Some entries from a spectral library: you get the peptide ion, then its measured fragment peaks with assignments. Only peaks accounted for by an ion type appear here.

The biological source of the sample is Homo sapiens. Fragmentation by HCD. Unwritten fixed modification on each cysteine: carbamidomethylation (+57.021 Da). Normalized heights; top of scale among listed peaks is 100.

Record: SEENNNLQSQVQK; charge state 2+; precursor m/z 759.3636
pk 147.114 10 "y1"
pk 189.088 33 "a2"
pk 216.100 9 "internal QS"
pk 217.083 56 "b2"
pk 244.094 8 "internal EN"
pk 257.163 8 "y2-H2O"
pk 258.146 40 "y2-NH3"
pk 275.172 36 "y2"
pk 346.126 12 "b3"
pk 374.243 38 "y3"
pk 589.332 100 "y5"
pk 717.395 66 "y6"
pk 830.480 39 "y7"
pk 944.522 37 "y8"
pk 1058.571 45 "y9"
pk 1172.606 18 "y10"
Match confidence: firm, 99%

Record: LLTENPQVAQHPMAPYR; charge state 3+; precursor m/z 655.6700
pk 110.071 4 "H immonium"
pk 175.118 24 "y1"
pk 197.128 6 "internal LT-H2O"
pk 199.180 59 "a2"
pk 203.102 8 "internal TE-CO"
pk 215.138 9 "internal LT"
pk 226.118 29 "internal PQ"
pk 227.174 10 "b2"
pk 231.096 9 "internal TE"
pk 261.123 4 "internal PY"
pk 310.210 7 "b3-H2O"
pk 435.232 24 "y3"
pk 458.221 6 "internal LTEN"
pk 506.270 12 "y4"
pk 585.298 8 "y10 2+"
pk 661.337 9 "internal PQVAQH"
pk 697.847 47 "y12 2+"
pk 734.361 100 "y6"
pk 1070.518 36 "y9"
pk 1169.579 10 "y10"
Match confidence: firm, 99%

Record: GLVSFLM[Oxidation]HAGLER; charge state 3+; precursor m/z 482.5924
pk 110.072 7 "H immonium"
pk 120.082 22 "F immonium"
pk 143.119 100 "a2"
pk 158.093 3 "y1-NH3"
pk 159.114 7 "internal VS-CO"
pk 171.114 35 "b2"
pk 175.120 29 "y1"
pk 187.109 10 "internal VS"
pk 207.114 36 "internal SF-CO"
pk 209.105 6 "internal HA"
pk 233.166 10 "internal FL-CO"
pk 235.109 25 "internal SF"
pk 261.128 3 "internal LM[Oxidation]"
pk 261.161 4 "internal FL"
pk 270.184 5 "b3"
pk 285.103 3 "internal M[Oxidation]H"
pk 304.162 7 "y2"
pk 316.168 16 "internal VSF-H2O"
pk 334.181 5 "internal VSF"
pk 341.688 14 "y6 2+"
pk 348.194 14 "internal SFL"
pk 383.205 8 "y7-CH4SO 2+"
pk 408.198 3 "internal FLM[Oxidation]"
pk 415.206 7 "y7 2+"
pk 417.250 3 "y3"
pk 439.750 6 "y8-CH4SO 2+"
pk 471.748 11 "y8 2+"
pk 474.270 55 "y4"
pk 495.231 4 "internal SFLM[Oxidation]"
pk 545.308 71 "y5"
pk 556.800 11 "y10-CH4SO 2+"
pk 588.798 13 "y10 2+"
pk 606.336 4 "y11-CH4SO 2+"
pk 638.335 3 "y11 2+"
pk 665.343 3 "y6-NH3"
pk 682.367 88 "y6"
pk 765.405 55 "y7-CH4SO"
pk 829.403 18 "y7"
pk 878.493 16 "y8-CH4SO"
pk 942.483 6 "y8"
pk 1025.554 4 "y9-CH4SO"
Match confidence: firm, 99%

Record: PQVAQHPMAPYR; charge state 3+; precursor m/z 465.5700
pk 110.071 31 "H immonium"
pk 136.075 2 "Y immonium"
pk 175.118 15 "y1"
pk 198.123 3 "a2"
pk 200.101 5 "internal AQ"
pk 208.107 5 "b2-H2O"
pk 226.117 29 "b2"
pk 299.170 5 "internal QVA"
pk 325.186 8 "b3"
pk 337.159 6 "internal AQH"
pk 367.684 16 "y6 2+"
pk 379.698 2 "b7 2+"
pk 396.223 6 "b4"
pk 418.206 7 "y3-NH3"
pk 435.234 18 "y3"
pk 506.270 38 "y4"
pk 524.278 2 "b5"
pk 585.297 8 "y10 2+"
pk 633.347 2 "a6"
pk 637.309 27 "y5"
pk 640.809 9 "y11-NH3 2+"
pk 661.338 7 "b6"
pk 734.361 100 "y6"
pk 871.422 10 "y7"
pk 1070.514 2 "y9"
Match confidence: firm, 99%

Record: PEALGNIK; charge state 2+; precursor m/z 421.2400
pk 129.102 22 "y1-H2O"
pk 130.086 13 "y1-NH3"
pk 143.118 14 "internal LG-CO"
pk 147.113 18 "y1"
pk 157.133 3 "internal AL-CO"
pk 171.113 16 "internal LG"
pk 172.072 7 "internal GN"
pk 185.129 5 "internal AL"
pk 199.108 90 "a2"
pk 227.102 55 "b2"
pk 260.197 15 "y2"
pk 285.156 15 "internal LGN"
pk 298.140 29 "b3"
pk 356.192 18 "internal ALGN"
pk 357.212 3 "y3-NH3"
pk 374.240 6 "y3"
pk 383.230 6 "a4"
pk 411.222 3 "b4"
pk 414.235 6 "y4-NH3"
pk 431.261 32 "y4"
pk 527.323 3 "y5-NH3"
pk 544.346 28 "y5"
pk 565.263 9 "b6-NH3"
pk 582.291 7 "b6"
pk 615.382 100 "y6"
pk 726.416 15 "y7-H2O"
pk 744.425 50 "y7"
Match confidence: good, 90%

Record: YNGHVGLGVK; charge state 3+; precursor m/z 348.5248
pk 110.071 17 "H immonium"
pk 129.102 22 "y1-H2O"
pk 130.086 19 "y1-NH3"
pk 136.075 100 "Y immonium"
pk 147.112 23 "y1"
pk 167.092 4 "internal GH-CO"
pk 195.087 10 "internal GH"
pk 228.133 2 "internal GLG"
pk 237.134 4 "internal HV"
pk 246.180 4 "y2"
pk 294.155 2 "internal GHV"
pk 303.202 8 "y3"
pk 309.129 9 "internal NGH"
pk 327.202 3 "internal VGLG"
pk 355.220 15 "y7 2+"
pk 383.731 11 "y8 2+"
pk 398.274 3 "y4-H2O"
pk 408.196 3 "internal NGHV"
pk 416.289 3 "y4"
pk 432.239 9 "y9-NH3 2+"
pk 440.752 12 "y9 2+"
pk 473.307 23 "y5"
pk 572.375 21 "y6"
Match confidence: firm, 99%